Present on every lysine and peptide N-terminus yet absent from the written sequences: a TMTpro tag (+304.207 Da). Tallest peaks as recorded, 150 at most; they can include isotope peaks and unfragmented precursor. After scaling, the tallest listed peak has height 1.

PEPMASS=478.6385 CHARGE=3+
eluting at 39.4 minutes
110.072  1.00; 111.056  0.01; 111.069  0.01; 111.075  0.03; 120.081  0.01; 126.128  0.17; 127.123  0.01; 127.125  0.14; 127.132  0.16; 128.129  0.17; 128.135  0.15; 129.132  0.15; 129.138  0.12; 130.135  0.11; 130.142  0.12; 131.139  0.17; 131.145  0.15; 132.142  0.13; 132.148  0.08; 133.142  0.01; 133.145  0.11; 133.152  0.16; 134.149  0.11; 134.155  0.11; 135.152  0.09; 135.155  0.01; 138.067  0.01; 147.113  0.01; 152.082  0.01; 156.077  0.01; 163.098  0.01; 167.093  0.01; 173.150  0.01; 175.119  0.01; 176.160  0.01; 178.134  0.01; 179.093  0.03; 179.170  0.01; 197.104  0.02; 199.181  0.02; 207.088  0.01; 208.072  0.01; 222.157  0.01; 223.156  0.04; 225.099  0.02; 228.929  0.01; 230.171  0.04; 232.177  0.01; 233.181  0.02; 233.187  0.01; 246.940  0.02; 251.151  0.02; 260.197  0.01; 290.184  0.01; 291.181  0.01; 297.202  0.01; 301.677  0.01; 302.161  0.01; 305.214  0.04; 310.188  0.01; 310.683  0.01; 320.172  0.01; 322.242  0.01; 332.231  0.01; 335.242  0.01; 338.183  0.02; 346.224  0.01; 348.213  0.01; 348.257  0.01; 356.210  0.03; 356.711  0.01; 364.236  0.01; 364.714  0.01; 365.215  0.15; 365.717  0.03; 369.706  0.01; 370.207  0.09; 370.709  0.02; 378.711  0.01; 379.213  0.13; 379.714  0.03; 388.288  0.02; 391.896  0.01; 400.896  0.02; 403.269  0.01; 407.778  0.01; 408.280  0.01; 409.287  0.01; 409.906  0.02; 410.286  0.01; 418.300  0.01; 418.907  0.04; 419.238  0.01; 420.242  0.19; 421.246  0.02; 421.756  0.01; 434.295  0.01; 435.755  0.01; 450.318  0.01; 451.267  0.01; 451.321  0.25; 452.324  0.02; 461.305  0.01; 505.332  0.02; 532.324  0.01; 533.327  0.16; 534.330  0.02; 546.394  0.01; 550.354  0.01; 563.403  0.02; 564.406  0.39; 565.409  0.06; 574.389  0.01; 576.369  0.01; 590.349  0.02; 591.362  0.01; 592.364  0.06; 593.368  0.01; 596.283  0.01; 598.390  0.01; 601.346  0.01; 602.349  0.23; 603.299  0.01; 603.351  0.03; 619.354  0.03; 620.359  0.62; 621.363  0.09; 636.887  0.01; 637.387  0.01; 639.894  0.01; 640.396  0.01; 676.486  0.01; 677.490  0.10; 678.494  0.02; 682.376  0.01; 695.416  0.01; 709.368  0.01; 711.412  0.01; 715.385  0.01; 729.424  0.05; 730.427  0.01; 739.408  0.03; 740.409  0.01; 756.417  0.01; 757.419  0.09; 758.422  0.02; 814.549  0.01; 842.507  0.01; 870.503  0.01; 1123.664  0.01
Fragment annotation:
110.07: imm(H)
111.08: imm(H)+i
126.13: reporter ion
127.12: reporter ion
127.13: reporter ion
127.13: reporter ion
128.13: reporter ion
128.14: reporter ion
129.13: reporter ion
129.14: reporter ion
130.14: reporter ion
130.14: reporter ion
131.14: reporter ion
131.15: reporter ion
132.14: reporter ion
132.15: reporter ion
133.14: reporter ion
133.15: reporter ion
133.15: reporter ion
134.15: reporter ion
134.16: reporter ion
135.15: reporter ion
135.16: reporter ion
197.10: internal SH-CO
207.09: internal SH-H2O
223.16: internal HI-CO
225.10: internal SH
251.15: internal HI
305.21: intact tag
320.17: internal LSH-H2O
338.18: internal LSH
364.24: internal HIL
370.21: b4-H2O(2+)
370.71: b4-H2O(2+)+i
379.21: b4(2+)
379.71: b4(2+)+i
407.78: y4(2+)
408.28: y4(2+)+i
420.24: b1
421.25: b1+i
434.30: y1-NH3
435.76: b5(2+)
451.27: internal LSHI
451.32: y1
452.32: y1+i
505.33: a2
533.33: b2
534.33: b2+i
546.39: y2-H2O
564.41: y2
565.41: y2+i
592.36: a3
593.37: a3+i
602.35: b3-H2O
603.35: b3-H2O+i
620.36: b3
621.36: b3+i
677.49: y3
678.49: y3+i
729.42: a4
730.43: a4+i
739.41: b4-H2O
740.41: b4-H2O+i
757.42: b4
758.42: b4+i
814.55: y4
842.51: a5
870.50: b5
Sequence: DLSHILK - very strong, 99%
Modified residues: only the fixed ones | Molecular formula: C53[13C]14H114N12[15N]4O17 | Mass error: +2.6 ppm | Explained intensity: 88% | Bonds covered: 6 of 6 | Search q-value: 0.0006 | Protein match: Syntaxin-binding protein 2 (Stxbp2, Q64324) | Observed mass: 1432.894 Da | Residues the ladder does not order: none

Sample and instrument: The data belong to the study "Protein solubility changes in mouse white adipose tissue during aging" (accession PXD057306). The sample was taken from Mus musculus. Tissue fractions run on short SDS gels, in-gel trypsin digestion, 18-plex TMT labeling, pooling, basic pH reverse phase fractionation; nano C18 90 min gradient, Q Exactive HF data-dependent HCD MS/MS. Proteins were digested with trypsin. For these measurements the instrument was Q Exactive HF and fragmentation was done by HCD.